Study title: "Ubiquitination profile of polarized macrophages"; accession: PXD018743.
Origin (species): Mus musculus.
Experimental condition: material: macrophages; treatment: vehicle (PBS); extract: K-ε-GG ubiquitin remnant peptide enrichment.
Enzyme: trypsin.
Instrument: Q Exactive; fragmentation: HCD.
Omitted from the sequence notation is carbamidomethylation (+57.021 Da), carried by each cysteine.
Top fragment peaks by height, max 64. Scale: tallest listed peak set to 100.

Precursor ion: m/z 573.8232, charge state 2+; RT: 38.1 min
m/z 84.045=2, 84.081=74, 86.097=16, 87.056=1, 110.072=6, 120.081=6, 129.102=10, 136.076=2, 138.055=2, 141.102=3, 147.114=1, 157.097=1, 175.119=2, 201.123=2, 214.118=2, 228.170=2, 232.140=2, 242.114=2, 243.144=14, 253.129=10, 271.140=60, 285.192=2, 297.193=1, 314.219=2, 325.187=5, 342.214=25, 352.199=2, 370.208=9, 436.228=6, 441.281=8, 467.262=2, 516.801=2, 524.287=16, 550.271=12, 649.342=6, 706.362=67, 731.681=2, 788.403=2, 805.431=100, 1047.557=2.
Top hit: VK(+114.04)VGVNGFGR
Estimated probability: 99%
PTMs: a diglycine remnant of ubiquitin on K2
Mass error: +1.1 ppm
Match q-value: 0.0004
Precursor neutral mass: 1145.632 Da
Identified fragments: 87.056 -> imm N; 120.081 -> imm F; 129.102 -> int. VG-CO; 157.097 -> int. VG; 175.119 -> y1; 214.118 -> int. VN; 232.140 -> y2; 271.140 -> int. GVN; 314.219 -> a2; 325.187 -> b2-NH3; 342.214 -> b2; 370.208 -> int. VGVN; 436.228 -> y4; 441.281 -> b3; 524.287 -> y9++; 550.271 -> y5; 649.342 -> y6; 706.362 -> y7; 788.403 -> y8-NH3; 805.431 -> y8